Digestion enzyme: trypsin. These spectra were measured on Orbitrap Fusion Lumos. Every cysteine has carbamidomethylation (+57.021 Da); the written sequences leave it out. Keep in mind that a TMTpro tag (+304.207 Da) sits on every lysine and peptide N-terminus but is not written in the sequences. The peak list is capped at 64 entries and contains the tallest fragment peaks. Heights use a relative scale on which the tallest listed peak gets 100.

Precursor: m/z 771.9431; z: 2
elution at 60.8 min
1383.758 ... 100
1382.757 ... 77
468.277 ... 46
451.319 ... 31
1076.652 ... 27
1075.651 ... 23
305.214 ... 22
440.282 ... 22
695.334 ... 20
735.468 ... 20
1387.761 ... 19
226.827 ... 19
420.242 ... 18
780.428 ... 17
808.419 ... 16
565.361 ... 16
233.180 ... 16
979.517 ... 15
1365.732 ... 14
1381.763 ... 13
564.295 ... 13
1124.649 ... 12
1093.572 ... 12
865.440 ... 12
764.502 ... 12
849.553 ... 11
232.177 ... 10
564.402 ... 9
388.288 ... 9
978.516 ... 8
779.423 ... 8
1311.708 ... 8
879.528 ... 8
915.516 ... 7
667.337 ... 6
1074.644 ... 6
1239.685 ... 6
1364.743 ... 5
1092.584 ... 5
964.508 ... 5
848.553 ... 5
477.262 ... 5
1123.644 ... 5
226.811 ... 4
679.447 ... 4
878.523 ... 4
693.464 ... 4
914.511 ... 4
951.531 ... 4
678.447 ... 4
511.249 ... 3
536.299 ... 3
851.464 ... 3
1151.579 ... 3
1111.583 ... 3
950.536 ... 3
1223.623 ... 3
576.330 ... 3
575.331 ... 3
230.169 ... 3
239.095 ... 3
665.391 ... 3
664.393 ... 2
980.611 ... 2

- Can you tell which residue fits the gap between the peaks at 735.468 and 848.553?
  Here the gap is 113.085, a match for leucine or isoleucine (L/I) with its residue mass of 113.084.

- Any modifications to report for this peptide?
  No, nothing to report.

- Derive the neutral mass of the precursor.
  1541.872 Da [(m/z − 1.00728) × 2].

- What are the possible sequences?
  1) DGSMIGLNK: near certain

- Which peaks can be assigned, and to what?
  451.319 y1, 565.361 y2, 678.447 y3, 735.468 y4, 848.553 y5, 1123.644 y8, 420.242 b1, 477.262 b2, 564.295 b3, 695.334 b4, 808.419 b5, 865.440 b6, 978.516 b7, 536.299 a3, 667.337 a4, 780.428 a5, 305.214 cleaved tag

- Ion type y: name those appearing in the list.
  y1, y2, y3, y4, y5 and y8.